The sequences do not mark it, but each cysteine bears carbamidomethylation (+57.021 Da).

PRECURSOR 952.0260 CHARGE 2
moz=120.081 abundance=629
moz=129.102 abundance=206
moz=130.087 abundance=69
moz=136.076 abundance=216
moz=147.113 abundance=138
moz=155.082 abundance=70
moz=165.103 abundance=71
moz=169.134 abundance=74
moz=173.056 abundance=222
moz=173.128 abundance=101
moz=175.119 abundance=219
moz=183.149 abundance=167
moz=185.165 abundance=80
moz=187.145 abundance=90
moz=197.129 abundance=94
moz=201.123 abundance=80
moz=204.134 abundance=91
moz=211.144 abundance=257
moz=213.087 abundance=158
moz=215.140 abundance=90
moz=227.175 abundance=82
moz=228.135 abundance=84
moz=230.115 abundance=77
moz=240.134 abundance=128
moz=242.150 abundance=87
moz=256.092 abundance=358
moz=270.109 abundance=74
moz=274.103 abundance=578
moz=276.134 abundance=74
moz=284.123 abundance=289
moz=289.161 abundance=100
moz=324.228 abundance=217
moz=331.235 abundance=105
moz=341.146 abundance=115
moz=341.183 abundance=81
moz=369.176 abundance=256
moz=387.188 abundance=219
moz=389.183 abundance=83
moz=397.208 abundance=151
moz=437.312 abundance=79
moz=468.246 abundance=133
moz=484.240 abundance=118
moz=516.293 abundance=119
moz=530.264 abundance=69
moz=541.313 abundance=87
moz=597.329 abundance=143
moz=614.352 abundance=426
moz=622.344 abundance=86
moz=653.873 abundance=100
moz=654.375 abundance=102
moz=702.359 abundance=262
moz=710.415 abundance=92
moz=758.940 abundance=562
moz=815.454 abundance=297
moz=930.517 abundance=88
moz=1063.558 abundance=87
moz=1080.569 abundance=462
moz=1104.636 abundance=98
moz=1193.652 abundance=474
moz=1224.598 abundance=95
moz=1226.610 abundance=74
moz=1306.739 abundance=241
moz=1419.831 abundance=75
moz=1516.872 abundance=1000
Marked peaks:
y_1 175.12
y_2 289.16
y_4 516.29
y_6 815.45
y_8 1080.57
y_9 1193.65
y_10 1306.74
y_10^2 653.87
y_11 1419.83
y_12 1516.87
y_12^2 758.94
b_1 173.06
b_2 274.10
b_3 387.19
b_4 484.24
b_5 597.33
b_6 710.42
y_7-NH3^2 468.25
b_2-H2O 256.09
b_3-H2O 369.18
LP-CO internal 183.15
TL-CO internal 187.15
TL-H2O internal 197.13
LP internal 211.14
TL internal 215.14
LL internal 227.18
QV internal 228.14
LQ internal 242.15
LPL internal 324.23
LPLL internal 437.31
y_10^2 iso1 654.38
Suggested sequence: [Carbamyl]-ETLPLLLQHLWQVNR, 0.99
PTMs: carbamylation on the N-terminus
Chemical formula: C87H139N25O23
Intensity explained: 61%
Bond coverage: 11 of 14
Residues whose order the peaks leave open: Q8-H9, L10-W11, Q12-V13

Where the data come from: The biological material was derived from Homo sapiens. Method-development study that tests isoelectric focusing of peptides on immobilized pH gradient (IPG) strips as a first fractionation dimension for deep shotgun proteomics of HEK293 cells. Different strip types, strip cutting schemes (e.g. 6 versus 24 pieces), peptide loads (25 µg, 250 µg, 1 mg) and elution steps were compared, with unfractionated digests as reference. Recorded for this sample: run type: fraction series; strain: HEK293; material: cells; dose: 250 µg peptide; fraction: 04. Protein digestion was performed with trypsin. Fragmentation technique: HCD.